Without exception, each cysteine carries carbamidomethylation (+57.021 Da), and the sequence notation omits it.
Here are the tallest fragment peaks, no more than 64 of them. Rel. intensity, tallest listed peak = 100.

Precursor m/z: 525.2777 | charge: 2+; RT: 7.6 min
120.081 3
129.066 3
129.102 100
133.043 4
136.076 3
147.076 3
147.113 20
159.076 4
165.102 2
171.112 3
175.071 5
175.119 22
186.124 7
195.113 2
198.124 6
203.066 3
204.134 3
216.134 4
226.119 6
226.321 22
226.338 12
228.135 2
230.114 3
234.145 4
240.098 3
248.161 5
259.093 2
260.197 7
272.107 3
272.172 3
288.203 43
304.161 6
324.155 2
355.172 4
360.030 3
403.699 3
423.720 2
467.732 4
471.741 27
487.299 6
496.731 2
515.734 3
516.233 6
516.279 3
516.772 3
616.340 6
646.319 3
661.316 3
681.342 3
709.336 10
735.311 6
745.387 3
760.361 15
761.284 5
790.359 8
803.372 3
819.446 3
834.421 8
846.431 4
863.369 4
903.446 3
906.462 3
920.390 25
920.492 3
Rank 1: KSSTQEEIK (0.90)
Molecular formula: C43H76N12O18
Precursor mass error: +0.8 ppm
Intensity explained: 31%
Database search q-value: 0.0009
Protein's organism: Rattus norvegicus
Precursor neutral mass: 1048.541 Da
Order not shown by the fragments: K1-S2, S3-E6
Marked peaks: 129.102 -> y1-18; 147.113 -> y1; 834.421 -> y7; 790.359 -> b7; 260.197 -> y2; 198.124 -> b2-18; 216.134 -> b2; 903.446 -> b8; 661.316 -> b6
Further peaks fit a co-eluting peptide: KCNENDIR/2 at m/z 524.75, with 175.119 -> y1; 288.203 -> y2; 646.319 -> y5; 760.361 -> y6; 761.284 -> b6; 920.390 -> y7

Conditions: This sample is of Rattus norvegicus origin. The study asks how androgen deprivation by orchiectomy changes the visual cortex proteome of male Brown Norway rats. It also tests whether brain-targeted estradiol delivery from DHED prodrug eye drops reverses these changes. The discovery comparison is intact (naive) versus orchiectomized rats, n=5 each; a second set compares orchiectomized rats given DHED or vehicle eye drops for 21 days. Recorded for this sample: strain: Brown Norway; material: visual cortex. Proteolysis was carried out with trypsin. Instrument of acquisition: Orbitrap Exploris 480.